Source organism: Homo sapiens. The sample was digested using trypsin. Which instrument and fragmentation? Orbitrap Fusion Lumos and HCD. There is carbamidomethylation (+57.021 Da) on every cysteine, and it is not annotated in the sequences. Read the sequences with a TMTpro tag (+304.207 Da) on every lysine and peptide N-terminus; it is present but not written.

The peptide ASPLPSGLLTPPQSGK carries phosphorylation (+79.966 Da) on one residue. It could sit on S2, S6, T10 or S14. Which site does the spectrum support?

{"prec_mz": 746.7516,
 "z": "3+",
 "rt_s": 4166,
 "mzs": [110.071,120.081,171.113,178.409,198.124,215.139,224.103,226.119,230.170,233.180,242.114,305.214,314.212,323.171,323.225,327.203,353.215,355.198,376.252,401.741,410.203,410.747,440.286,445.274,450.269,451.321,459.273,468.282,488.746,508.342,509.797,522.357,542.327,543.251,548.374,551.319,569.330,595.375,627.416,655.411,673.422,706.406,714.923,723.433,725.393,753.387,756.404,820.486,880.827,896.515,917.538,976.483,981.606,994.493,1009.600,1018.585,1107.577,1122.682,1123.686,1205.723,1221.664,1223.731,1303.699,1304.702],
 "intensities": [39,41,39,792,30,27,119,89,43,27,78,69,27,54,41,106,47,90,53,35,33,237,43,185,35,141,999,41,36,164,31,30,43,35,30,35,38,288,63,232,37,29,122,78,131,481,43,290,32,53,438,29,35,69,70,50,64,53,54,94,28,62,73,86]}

For b2 at 543.251 and b4 at 753.387, S2 gives a match and placement on S6 gives none. The signal assigned to b4 at 753.387, b7 at 994.493 and b8 at 1107.577 is compatible with S2 and not with T10. Take y6^2 at 459.273, b4 at 753.387 and y6 at 917.538: this evidence fits S2 and not S14. Localized to S2: AS(ph)PLPSGLLTPPQSGK.

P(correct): 99%
Assignments: 451.32 -> y1, 508.34 -> y2, 595.38 -> y3, 723.43 -> y4, 820.49 -> y5, 410.75 -> y5^2, 917.54 -> y6, 459.27 -> y6^2, 1018.59 -> y7, 509.80 -> y7^2, 376.25 -> b1, 543.25 -> b2, 753.39 -> b4, 994.49 -> b7, 1107.58 -> b8, 706.41 -> y4-NH3, 353.22 -> y4-H2O^2, 401.74 -> y5-H2O^2, 450.27 -> y6-H2O^2, 445.27 -> b2-H3PO4, 542.33 -> b3-H3PO4, 655.41 -> b4-H3PO4, 896.52 -> b7-H3PO4, 976.48 -> b7-H2O, 1009.60 -> b8-H3PO4, 1122.68 -> b9-H3PO4, 1223.73 -> b10-H3PO4, 1303.70 -> b10-H2O, 725.39 -> a4, 171.11 -> internal-GL, 198.12 -> internal-PQ-CO, 215.14 -> internal-LT, 224.10 -> internal-PSG-H2O, 226.12 -> internal-PQ, 242.11 -> internal-PSG, 323.17 -> internal-PPQ, 355.20 -> internal-LPSG, 410.20 -> internal-PPQS, 468.28 -> internal-PSGLL, 569.33 -> internal-PSGLLT, 305.21 -> tag ion, 1123.69 -> b9-H3PO4 isotope, 1304.70 -> b10-H2O isotope